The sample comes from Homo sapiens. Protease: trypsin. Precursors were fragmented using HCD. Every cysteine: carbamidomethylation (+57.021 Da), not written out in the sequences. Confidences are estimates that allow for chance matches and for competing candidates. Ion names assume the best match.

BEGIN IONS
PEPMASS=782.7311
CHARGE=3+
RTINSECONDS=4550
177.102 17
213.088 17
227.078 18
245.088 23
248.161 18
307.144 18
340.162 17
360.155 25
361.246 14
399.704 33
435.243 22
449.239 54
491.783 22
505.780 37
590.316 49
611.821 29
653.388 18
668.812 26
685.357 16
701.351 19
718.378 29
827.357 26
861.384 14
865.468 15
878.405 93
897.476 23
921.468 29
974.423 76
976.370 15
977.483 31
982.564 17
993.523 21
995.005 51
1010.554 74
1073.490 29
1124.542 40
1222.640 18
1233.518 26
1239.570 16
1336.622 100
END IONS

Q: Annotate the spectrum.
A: {"248.161": "y_2 +TK", "361.246": "y_3 +I", "590.316": "y_6 +GGD", "718.378": "y_7 +Q", "878.405": "y_8 +C", "1124.542": "y_10 +FV", "1239.570": "y_11 +D", "1336.622": "y_12 +P", "668.812": "y_12++", "921.468": "y_16++", "995.005": "y_17++ +F", "245.088": "b_2 +(carb)-NS", "399.704": "b_6++", "897.476": "b_7 +V", "449.239": "b_7++", "1010.554": "b_8 +I", "505.780": "b_8++", "1222.640": "b_10 +PD", "611.821": "b_10++", "685.357": "b_11++ +F", "701.351": "y_7-NH3", "861.384": "y_8-NH3", "227.078": "b_2-H2O", "340.162": "b_3-H2O", "993.523": "b_8-NH3", "982.564": "a_8", "213.088": "PD internal", "360.155": "PDF internal"}

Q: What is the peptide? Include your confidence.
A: (carb)-NSIFHRVIPDFVCQGGDITK
Certainty: confident